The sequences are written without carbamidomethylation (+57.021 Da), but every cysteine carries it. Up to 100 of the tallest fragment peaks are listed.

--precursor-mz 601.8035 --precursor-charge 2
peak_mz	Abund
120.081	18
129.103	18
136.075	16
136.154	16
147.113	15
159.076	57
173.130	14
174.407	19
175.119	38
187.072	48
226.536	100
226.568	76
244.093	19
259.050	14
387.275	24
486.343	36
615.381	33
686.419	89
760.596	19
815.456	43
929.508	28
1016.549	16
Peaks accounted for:
175.119	y1 +R
387.275	y3 +LV
486.343	y4 +V
615.381	y5 +E
686.419	y6 +A
815.456	y7 +E
929.508	y8 +N
1016.549	y9 +S
187.072	b2 +DA
159.076	a2
244.093	int NE
Leading candidate: DASNEAEVLVR
Confidence: very strong
Molecular formula: C49H83N15O20
Calculated mass: 1201.5939 Da
Precursor error: -1.2 ppm
Backbone bonds with an ion: 8 of 10
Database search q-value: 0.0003
Measured neutral mass: 1201.592 Da

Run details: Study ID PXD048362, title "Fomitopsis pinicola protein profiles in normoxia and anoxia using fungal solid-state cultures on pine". The biological material was derived from Fomitopsis pinicola. Digest: trypsin. MS instrument: Orbitrap Exploris 480.